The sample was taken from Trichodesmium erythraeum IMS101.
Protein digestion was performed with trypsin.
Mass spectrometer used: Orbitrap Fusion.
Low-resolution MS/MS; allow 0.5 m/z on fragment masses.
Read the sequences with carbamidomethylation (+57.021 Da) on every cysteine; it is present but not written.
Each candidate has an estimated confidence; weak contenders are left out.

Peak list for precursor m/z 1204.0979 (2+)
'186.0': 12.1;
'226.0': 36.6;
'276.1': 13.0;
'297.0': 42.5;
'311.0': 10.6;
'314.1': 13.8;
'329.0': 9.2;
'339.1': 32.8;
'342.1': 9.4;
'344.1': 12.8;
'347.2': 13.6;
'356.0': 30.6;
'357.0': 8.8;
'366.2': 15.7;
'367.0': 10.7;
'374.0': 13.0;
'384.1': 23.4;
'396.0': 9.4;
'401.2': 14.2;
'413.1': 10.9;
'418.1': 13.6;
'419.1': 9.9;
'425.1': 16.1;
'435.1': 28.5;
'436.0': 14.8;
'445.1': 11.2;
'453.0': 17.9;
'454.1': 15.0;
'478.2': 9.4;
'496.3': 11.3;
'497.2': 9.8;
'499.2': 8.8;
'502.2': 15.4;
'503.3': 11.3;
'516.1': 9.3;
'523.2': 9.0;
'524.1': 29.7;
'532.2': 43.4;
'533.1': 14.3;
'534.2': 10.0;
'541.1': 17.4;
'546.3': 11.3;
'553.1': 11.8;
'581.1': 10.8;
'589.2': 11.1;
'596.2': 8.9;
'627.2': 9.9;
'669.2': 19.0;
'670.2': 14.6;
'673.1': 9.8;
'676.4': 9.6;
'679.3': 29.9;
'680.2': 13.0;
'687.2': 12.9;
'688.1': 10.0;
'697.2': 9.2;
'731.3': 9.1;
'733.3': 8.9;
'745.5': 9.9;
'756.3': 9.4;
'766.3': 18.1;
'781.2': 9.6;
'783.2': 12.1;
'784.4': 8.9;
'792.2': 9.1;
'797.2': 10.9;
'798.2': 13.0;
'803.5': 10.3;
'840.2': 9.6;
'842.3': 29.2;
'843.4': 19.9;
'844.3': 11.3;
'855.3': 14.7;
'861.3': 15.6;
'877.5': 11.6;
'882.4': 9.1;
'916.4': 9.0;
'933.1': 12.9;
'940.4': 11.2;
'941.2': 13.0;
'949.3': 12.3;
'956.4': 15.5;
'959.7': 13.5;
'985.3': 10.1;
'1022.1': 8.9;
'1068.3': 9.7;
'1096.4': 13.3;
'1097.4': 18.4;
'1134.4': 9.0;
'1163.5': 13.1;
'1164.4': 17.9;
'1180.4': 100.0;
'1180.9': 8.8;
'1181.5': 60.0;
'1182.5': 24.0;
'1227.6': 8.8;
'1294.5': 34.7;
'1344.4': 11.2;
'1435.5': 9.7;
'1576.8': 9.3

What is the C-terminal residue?
The residue is lysine (K).

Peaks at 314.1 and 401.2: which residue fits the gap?
Difference 87.1, in line with serine (S) (residue mass 87.0).

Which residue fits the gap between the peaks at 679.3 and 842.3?
A residue mass of 163.1, that of tyrosine (Y), matches the observed gap of 163.0.

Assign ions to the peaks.
186.0 (b2) | 276.1 (y2) | 297.0 (b3-NH3) | 314.1 (b3) | 347.2 (y3) | 384.1 (b4-NH3) | 401.2 (b4) | 418.1 (y4) | 532.2 (y5) | 533.1 (y5 isotope) | 541.1 (b6-H2O) | 669.2 (b7-H2O) | 679.3 (y6) | 680.2 (y6 isotope) | 687.2 (b7) | 797.2 (b8-H2O or y14++) | 798.2 (b8-NH3) | 842.3 (y7) | 843.4 (y7 isotope) | 855.3 (b9-NH3) | 985.3 (b10) | 1096.4 (b11-H2O) | 1097.4 (b11-NH3) | 1163.5 (y10-NH3) | 1180.4 (y10) | 1227.6 (b12) | 1435.5 (b14-NH3)

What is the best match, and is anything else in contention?
QGQSSAQQGLELPQIYFNAAEK 99%

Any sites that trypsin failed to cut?
None were missed.

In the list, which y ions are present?
y2, y3, y4, y5, y6, y7 and y10.